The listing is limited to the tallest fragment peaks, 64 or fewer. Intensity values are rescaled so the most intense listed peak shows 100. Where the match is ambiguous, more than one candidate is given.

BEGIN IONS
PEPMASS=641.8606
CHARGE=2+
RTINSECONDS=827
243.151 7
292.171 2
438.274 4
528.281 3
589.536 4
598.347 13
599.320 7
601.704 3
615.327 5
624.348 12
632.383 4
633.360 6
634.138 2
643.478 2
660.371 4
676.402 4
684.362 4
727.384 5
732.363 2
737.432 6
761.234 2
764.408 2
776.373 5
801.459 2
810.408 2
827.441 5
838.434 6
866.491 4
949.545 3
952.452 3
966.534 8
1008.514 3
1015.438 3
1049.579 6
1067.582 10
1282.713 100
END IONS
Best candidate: SKTTQIWYKK [99%]
Molecular formula: C60H95N15O16; Mass error: -1.1 ppm; Bonds covered: 7 of 9; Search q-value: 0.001; Protein match: NADH:ubiquinone oxidoreductase subunit 10 (CHLRE_12g492300v5, Q6V9B0); Measured neutral mass: 1281.707 Da; Order not fixed by the main ion series: T4-Q5
Matched peaks: 438.274 = y3, 528.281 = b5-H2O, 598.347 = y9^2, 624.348 = y4, 737.432 = y5, 827.441 = b7-H2O, 966.534 = y7, 1008.514 = b8, 1049.579 = y8-H2O, 1067.582 = y8, 1282.713 = precursor

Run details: Sample from Chlamydomonas reinhardtii. Conditions of this sample: material: purified mitochondria; extract: immunoprecipitation eluate. Cleavage enzyme: trypsin. MS instrument: Q Exactive.